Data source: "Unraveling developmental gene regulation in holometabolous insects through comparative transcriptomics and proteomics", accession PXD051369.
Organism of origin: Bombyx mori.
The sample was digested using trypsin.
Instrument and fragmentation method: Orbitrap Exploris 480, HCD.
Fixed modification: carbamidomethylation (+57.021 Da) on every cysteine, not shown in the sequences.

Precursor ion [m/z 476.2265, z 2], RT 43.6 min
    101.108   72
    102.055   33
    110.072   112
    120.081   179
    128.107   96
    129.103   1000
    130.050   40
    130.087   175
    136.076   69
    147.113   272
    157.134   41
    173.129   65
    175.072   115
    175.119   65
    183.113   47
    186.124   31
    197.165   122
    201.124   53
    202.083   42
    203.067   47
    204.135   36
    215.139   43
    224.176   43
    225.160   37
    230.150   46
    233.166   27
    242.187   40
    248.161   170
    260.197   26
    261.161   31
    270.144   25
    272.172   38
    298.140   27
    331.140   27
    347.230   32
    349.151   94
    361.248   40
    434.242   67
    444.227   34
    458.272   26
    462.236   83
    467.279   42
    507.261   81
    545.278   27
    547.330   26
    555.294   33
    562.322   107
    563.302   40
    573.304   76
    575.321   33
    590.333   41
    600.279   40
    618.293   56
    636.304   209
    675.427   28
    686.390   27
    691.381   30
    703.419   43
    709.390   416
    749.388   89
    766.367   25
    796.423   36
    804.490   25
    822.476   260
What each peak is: {"y_1": 147.11, "y_2": 260.20, "y_3": 347.23, "y_4": 507.26, "y_5": 636.30, "y_6": 749.39, "b_2": 203.07, "y_1-H2O": 129.10, "y_1-NH3": 130.09, "y_2-H2O": 242.19, "y_5-H2O": 618.29, "b_3-H2O": 298.14, "a_2": 175.07, "imm(K)": 101.11, "imm(E)": 102.06}
Suggested sequence: DSIECSLK
Conf.: 99%
Could also be: nothing close
Mods: only the fixed ones
Elemental formula: C38H66N10O16S
Theoretical neutral mass: 950.4379 Da
Share of listed intensity explained: 42%
Bond coverage: 6 of 7
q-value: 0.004
Stretches of unproven order: D1-S2